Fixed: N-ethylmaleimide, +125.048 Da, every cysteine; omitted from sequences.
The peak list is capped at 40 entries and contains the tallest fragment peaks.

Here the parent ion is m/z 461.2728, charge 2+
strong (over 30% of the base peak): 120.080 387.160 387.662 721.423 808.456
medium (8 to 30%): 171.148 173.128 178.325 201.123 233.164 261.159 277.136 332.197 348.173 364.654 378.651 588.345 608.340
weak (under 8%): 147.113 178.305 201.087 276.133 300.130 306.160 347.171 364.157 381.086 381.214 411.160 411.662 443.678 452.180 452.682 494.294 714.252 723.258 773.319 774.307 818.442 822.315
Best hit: LSLNLSFK
Confidence in the match: 99%
Mods: none; Matched intensity: 32%; Cleavages seen: 6 of 7
Interpreted peaks: imm F 120.080; y1 147.113; a2 173.128; b2 201.123; y3 381.214; y4 494.294; y5 608.340; y6 721.423; y7 808.456

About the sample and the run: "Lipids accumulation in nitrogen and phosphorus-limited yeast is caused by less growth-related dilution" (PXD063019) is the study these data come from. Species listed for the study: Yarrowia lipolytica and Rhodotorula toruloides. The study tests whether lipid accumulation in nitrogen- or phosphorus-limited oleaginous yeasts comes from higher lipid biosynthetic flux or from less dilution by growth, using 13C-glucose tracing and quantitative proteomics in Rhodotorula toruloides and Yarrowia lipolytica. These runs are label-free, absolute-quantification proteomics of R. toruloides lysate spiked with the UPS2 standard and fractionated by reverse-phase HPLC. Sample details: strain: IFO0880; material: cells; method: label-free data-dependent acquisition, Orbitrap Fusion Lumos. The digesting enzyme was trypsin. How were the ions fragmented? By HCD.